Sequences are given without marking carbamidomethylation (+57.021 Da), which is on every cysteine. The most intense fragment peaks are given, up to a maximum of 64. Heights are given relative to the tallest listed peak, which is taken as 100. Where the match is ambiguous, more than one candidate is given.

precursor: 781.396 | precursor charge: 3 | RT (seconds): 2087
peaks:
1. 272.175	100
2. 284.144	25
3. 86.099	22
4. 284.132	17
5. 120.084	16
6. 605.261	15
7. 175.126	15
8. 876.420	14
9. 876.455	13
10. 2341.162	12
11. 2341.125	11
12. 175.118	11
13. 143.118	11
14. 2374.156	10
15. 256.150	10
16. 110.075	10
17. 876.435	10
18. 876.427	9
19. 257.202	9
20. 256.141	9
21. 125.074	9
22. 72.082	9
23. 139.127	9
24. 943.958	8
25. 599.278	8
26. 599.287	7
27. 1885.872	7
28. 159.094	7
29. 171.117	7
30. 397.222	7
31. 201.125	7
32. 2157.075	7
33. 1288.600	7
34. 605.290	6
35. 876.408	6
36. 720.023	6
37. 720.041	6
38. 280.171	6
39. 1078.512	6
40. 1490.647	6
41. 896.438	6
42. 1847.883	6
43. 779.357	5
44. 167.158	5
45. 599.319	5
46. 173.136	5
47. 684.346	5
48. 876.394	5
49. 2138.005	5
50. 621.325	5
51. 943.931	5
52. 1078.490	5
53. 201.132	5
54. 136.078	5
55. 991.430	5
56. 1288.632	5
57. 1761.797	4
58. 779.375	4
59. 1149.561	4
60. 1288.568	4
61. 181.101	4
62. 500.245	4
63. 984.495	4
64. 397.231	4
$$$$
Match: LAPWLSDPTVIASDPGTHPDPR (prob. 0.60)
Neutral mass: 2341.166 Da
Identified fragments:
175.118	y1
272.175	y2
779.375	y7
876.435	y8
1078.490	y10
720.023	y20+++
397.222	PWL internal
599.278	PWLSD internal
72.082	Imm-V
86.099	Imm-L/I
159.094	Imm-W

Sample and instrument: Taxon: Streptomyces globisporus. Sample details: material: mycelium; setting: rhizosphere isolate of wild medicinal plants; medium: ISP-4 broth; time: 3 days growth; extract: intracellular proteins, tryptic digest. enzyme=trypsin. Note that the instrument was TripleTOF 5600.